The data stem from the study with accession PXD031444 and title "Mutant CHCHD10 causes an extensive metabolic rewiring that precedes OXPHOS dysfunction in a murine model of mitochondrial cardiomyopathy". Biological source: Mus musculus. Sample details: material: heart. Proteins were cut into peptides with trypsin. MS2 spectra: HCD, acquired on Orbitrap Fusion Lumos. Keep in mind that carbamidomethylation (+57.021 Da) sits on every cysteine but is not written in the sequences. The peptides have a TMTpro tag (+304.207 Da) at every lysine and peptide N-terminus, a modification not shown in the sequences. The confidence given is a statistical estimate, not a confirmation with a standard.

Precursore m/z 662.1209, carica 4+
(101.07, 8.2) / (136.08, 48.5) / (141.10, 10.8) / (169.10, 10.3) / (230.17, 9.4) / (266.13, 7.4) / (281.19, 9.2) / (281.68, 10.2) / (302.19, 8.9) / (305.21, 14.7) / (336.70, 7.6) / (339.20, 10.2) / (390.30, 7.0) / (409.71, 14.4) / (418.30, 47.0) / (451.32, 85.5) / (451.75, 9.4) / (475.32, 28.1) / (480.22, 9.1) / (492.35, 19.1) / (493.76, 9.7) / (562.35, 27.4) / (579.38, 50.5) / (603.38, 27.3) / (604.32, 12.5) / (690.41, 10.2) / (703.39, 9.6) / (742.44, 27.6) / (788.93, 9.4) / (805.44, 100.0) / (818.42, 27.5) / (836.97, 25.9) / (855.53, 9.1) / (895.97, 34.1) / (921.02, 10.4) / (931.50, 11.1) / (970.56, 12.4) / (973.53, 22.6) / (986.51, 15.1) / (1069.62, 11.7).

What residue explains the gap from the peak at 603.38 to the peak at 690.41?
Between the peaks lies a gap of 87.03, matching serine (S), for which the residue mass is 87.03.

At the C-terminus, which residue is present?
That is lysine (K).

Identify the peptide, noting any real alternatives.
LGQSDPAPLQHQVDIYQK (confidence 99%)

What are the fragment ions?
immonium Q at 101.07 | immonium Y at 136.08 | int PA-CO at 141.10 | int PA at 169.10 | int QH at 266.13 | y2-NH3^2 at 281.68 | intact tag at 305.21 | int PLQ at 339.20 | a1 at 390.30 | b1 at 418.30 | y1 at 451.32 | b2 at 475.32 | int HQVD at 480.22 | y2-NH3 at 562.35 | y2 at 579.38 | b3 at 603.38 | int PLQHQ at 604.32 | b4 at 690.41 | int PLQHQV at 703.39 | y3 at 742.44 | b12^2 at 788.93 | b5 at 805.44 | y11^2 at 836.97 | y4 at 855.53 | b14^2 at 895.97 | y13^2 at 921.02 | y5 at 970.56 | b7 at 973.53 | y6 at 1069.62

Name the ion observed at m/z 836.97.
The signal at m/z 836.97 corresponds to y11^2, namely the last 11 residues (PLQHQVDIYQK), charge 2+.